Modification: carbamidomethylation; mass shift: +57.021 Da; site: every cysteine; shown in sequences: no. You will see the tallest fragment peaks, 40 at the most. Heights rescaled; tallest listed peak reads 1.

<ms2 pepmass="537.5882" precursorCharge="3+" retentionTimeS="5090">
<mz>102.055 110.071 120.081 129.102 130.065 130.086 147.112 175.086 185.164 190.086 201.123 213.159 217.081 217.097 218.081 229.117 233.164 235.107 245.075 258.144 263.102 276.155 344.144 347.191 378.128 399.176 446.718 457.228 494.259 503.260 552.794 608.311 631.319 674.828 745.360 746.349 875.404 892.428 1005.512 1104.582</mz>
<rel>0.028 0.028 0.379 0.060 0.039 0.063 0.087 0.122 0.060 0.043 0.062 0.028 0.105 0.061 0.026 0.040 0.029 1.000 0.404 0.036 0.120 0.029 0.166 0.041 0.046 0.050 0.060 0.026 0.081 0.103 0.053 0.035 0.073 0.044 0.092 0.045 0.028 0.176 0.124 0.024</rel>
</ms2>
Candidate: DFDEVLFNHFAEK
Confidence: 99%
PTMs: none; Elemental formula: C75H103N17O23; Monoisotopic mass: 1609.7413 Da; Precursor error: +0.9 ppm; Share of listed intensity explained: 91%; Cleavages seen: 11 of 12; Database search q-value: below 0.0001; From protein: Uncharacterized protein (AXG93_209s1180, A0A176VHK3); Position in protein: 233-245; Order not fixed by the main ion series: D1-F2
Fragment matches: 235.107 -> a2; 245.075 -> internal DE; 120.081 -> immonium F; 892.428 -> y7; 344.144 -> internal DEV; 1005.512 -> y8; 263.102 -> b2; 217.081 -> internal DE-CO; 503.260 -> y8 2+; 745.360 -> y6; 147.112 -> y1; 494.259 -> y4; 631.319 -> y5; 130.086 -> y1-NH3; 201.123 -> internal EV-CO; 129.102 -> y1-H2O; 446.718 -> y7 2+; 185.164 -> internal VL-CO; 552.794 -> y9 2+; 399.176 -> internal FNH; 378.128 -> b3; 674.828 -> y11 2+; 347.191 -> y3; 229.117 -> internal EV; 258.144 -> y2-H2O; 608.311 -> y10-H2O 2+; 276.155 -> y2; 110.071 -> immonium H; 875.404 -> y7-NH3; 213.159 -> internal VL; 102.055 -> immonium E; 457.228 -> internal DEVL; 1104.582 -> y9

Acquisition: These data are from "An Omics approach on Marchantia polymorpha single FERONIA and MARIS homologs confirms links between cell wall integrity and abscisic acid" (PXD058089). The sample was prepared from Marchantia polymorpha. The sample: run type: fraction series; material: thallus with rhizoids; pooled conditions: Tak-1, Tak-2, Mpfer-1, Mpmri-1; extract: strong cation exchange fractionation; fraction: SCX fraction 8. enzyme=trypsin. Data were collected with HCD fragmentation on Q Exactive Plus.